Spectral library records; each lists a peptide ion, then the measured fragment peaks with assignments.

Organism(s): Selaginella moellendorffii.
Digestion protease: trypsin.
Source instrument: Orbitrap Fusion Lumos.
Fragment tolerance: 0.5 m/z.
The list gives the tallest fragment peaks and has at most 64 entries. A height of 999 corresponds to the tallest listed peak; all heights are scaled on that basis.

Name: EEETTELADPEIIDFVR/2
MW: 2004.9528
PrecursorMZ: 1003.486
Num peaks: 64
536.4 252 y4
649.5 158 y5
683.3 132
814.7 304 b7-H2O
818.0 146
832.5 184 b7
867.7 137
875.3 109
884.5 116
885.6 249 b8-H2O
888.3 129
891.7 118 y7
903.7 335 b8
904.7 161 b8 M+1
908.8 167
913.7 122
921.9 138
928.5 173
932.9 168
947.9 119
965.3 141
970.5 117
971.6 220
972.5 121
973.4 196
976.9 225
981.0 129
983.8 159
984.9 230
985.8 498
987.0 282
988.8 999 y8
989.8 504 y8 M+1
990.9 623
992.0 164
993.0 303
994.1 121
1050.5 205
1051.3 114
1083.8 150
1085.9 255
1086.9 131
1092.5 106
1103.8 839 y9
1104.8 707 y9 M+1
1105.9 110
1142.8 169
1143.8 135
1165.3 157
1172.3 118
1174.9 728 y10
1175.9 352 y10 M+1
1200.0 343
1200.9 131
1205.7 106
1256.7 237
1257.4 158
1280.6 115
1288.0 339 y11
1289.0 370
1290.2 127
1313.3 126
1417.1 150 y12
1418.0 151 y12 M+1
Match confidence: 0.99